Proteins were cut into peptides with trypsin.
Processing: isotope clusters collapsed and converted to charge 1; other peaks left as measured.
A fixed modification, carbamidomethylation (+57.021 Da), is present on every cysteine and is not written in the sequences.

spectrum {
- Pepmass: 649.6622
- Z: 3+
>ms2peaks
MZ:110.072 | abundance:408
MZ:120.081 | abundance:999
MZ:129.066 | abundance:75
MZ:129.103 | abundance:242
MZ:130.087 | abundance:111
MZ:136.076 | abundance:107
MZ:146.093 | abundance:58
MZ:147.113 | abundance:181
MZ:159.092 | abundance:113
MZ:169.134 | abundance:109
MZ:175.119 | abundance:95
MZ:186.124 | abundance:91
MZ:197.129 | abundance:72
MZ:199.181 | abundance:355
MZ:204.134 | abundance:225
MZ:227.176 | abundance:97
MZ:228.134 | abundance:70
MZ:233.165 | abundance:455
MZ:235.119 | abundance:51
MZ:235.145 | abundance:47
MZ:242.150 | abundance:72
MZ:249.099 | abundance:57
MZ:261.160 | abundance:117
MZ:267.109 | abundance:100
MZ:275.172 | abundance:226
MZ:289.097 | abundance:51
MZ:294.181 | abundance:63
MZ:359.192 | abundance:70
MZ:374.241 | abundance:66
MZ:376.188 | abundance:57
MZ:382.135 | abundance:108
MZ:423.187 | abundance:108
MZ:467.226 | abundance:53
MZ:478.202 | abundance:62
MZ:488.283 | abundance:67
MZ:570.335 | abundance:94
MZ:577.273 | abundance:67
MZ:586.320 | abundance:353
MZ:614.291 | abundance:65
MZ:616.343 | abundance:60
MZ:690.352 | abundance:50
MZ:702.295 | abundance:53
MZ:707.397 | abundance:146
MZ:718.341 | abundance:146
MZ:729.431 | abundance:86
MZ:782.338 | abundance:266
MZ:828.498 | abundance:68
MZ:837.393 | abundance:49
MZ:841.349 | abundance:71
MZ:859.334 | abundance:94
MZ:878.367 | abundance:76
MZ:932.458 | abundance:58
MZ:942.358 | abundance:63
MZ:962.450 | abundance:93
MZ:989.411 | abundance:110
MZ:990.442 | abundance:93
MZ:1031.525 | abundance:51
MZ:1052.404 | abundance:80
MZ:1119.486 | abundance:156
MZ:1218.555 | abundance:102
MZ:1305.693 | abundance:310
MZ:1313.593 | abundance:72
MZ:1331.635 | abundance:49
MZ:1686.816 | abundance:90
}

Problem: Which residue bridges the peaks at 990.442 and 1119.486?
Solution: The gap comes to 129.044. The residue that fits is glutamate (E), residue mass 129.043.

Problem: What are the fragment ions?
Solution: 147.113 y1, 204.134 y2, 275.172 y3, 374.241 y4, 488.283 y5, 616.343 y6, 729.431 y7, 828.498 y8, 1305.693 y13, 1686.816 y16, 261.160 b2, 376.188 b3, 990.442 b9, 1119.486 b10, 1218.555 b11, 1331.635 b12, 129.103 y1-H2O, 130.087 y1-NH3, 186.124 y2-H2O, 233.165 a2, 962.450 a9, 129.066 internal-AG, 228.134 internal-VAG, 235.119 internal-HP, 242.150 internal-LQ, 249.099 internal-EH-H2O, 267.109 internal-EH, 382.135 internal-DEH, 478.202 internal-PGGHE, 577.273 internal-PGGHEV, 110.072 immonium H, 120.081 immonium F

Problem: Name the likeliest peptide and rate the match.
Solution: FLDEHPGGHEVLQNVAGK
Confidence: very strong, 99%

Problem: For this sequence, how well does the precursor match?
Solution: Using the theoretical m/z of 649.6622, one obtains an error of +0.1 ppm.

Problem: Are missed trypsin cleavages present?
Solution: Missed cleavages: none.